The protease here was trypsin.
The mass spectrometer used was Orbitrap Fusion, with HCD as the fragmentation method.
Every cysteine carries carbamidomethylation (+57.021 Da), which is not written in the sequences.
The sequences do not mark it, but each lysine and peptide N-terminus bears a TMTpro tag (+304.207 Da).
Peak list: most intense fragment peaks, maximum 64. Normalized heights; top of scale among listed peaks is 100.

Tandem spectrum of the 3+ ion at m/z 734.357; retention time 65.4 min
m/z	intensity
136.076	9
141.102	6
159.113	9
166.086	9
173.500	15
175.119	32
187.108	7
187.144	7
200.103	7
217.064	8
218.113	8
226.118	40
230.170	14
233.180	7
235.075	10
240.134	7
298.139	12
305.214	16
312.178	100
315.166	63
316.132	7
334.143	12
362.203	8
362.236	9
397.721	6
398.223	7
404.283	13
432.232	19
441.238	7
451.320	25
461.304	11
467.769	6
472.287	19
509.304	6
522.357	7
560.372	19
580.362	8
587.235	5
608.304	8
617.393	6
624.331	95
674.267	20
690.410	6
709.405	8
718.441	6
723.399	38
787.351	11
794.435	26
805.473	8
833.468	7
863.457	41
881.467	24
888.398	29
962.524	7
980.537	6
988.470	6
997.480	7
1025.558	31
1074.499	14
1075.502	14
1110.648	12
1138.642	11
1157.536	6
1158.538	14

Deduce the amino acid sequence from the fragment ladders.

Neutral precursor mass: 2200.049 Da, from m/z 734.357 at charge 3+.

y fragments, read from the C-terminus, starting with one water and one proton (19.018):
y1 175.119: +156.101 = R
y2 312.178: +137.059 = H
y4 587.235: +275.057 = a mass that would fit C(+57.02) + D
y5 674.267: +87.032 = S
y6 787.351: +113.084 = L/I
y7 888.398: +101.047 = T
y9 1074.499: +186.101 = a mass that would fit S + V
Gap between the last y ion and the whole peptide (MH+): 1126.56 = a stretch of undetermined residues

b fragments, read from the N-terminus, starting with one proton (1.007):
b1 362.236: +361.229 = G with the terminal +304.21
b2 509.304: +147.068 = F
b3 624.331: +115.027 = D
b4 723.399: +99.068 = V
b5 794.435: +71.036 = A
b6 881.467: +87.032 = S
b7 980.537: +99.070 = V

Across the two ladders, b 980.537 to the complement of y 1074.499: 147.03 = M(+15.99)

So far the sequence reads GFDVASVM[Oxidation]<186.101>TLS<275.057>HR, with masses in place of the unread parts. Read L as L or I.

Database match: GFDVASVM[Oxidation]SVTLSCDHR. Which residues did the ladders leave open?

186.101 Da is SV, whose residues add up to 186.100.
275.057 Da is C[Carbamidomethyl]D, whose residues add up to 275.058.
The peptide's calculated mass is 2200.058 Da.

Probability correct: 99%
Labelled peaks: 175.119 (y1 +R); 312.178 (y2 +H); 587.235 (y4 +CD); 674.267 (y5 +S); 787.351 (y6 +L); 888.398 (y7 +T); 1074.499 (y9 +SV); 362.236 (b1 +G); 509.304 (b2 +F); 624.331 (b3 +D); 723.399 (b4 +V); 794.435 (b5 +A); 881.467 (b6 +S); 980.537 (b7 +V); 1157.536 (y10-CH4SO); 863.457 (b6-H2O); 962.524 (b7-H2O); 159.113 (int(SV-CO)); 187.108 (int(SV)); 217.064 (int(M[Oxidation]S-H2O)); 235.075 (int(M[Oxidation]S)); 316.132 (int(SVM[Oxidation]-H2O)); 334.143 (int(SVM[Oxidation])); 305.214 (intact tag); 1075.502 (y9 isotope)